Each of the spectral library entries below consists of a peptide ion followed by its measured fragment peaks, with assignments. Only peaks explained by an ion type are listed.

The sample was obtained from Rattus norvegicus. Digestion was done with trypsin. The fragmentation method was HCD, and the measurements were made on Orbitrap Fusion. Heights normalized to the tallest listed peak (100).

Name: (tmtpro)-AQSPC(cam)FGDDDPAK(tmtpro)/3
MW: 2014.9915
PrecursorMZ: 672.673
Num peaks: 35
120.081 94 imm. F
141.103 16 internal PA-28
167.082 12 internal SP-18
169.097 14 internal PA
173.057 9 internal GD
185.093 11 internal SP
205.098 7 internal FG
213.087 3 internal DP
230.096 20 internal PC(cam)-28
231.062 3 internal DD
258.091 23 internal PC(cam)
280.112 4 internal C(cam)F-28
288.083 11 internal GDD
305.215 29 cleaved tag
308.107 2 internal C(cam)F
310.209 32 y3^2
320.125 8 internal FGD
348.257 20 a1
376.252 55 b1
403.111 3 internal GDDD
435.152 3 internal FGDD
451.321 100 y1
476.317 10 a2
504.311 76 b2
522.358 87 y2
563.349 22 a3
573.333 28 b3-18
574.316 3 b3-17
577.209 3 internal PC(cam)FGD
591.343 95 b3
619.411 96 y3
734.438 7 y4
820.431 20 a5
848.427 27 b5
1021.510 3 y7
ID confidence: confident

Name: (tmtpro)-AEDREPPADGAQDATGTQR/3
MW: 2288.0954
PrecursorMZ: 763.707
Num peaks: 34
158.093 12 y1-17
175.119 47 y1
244.093 4 internal QD
286.152 18 y2-17
303.178 8 y2
376.252 12 b1
381.177 13 internal PPAD
388.715 27 b4^2
444.221 4 y4-17
453.237 11 b5^2
461.247 12 y4
505.295 15 b2
562.295 11 y5
620.323 16 b3
633.333 100 y6
643.322 25 b9^2
671.833 8 b10^2
692.829 13 y14^2
707.350 9 b11^2
748.357 10 y7
759.394 9 b4-17
828.894 15 b13^2
835.400 27 y16^2
864.413 4 b14^2
876.416 4 y8
888.439 24 b5-17
892.911 14 y17^2
986.466 3 y10-18
1004.477 93 y10
1119.501 8 y11
1190.536 9 y12
1287.596 15 y13
1384.646 32 y14
1496.652 4 y15-17
ID confidence: confident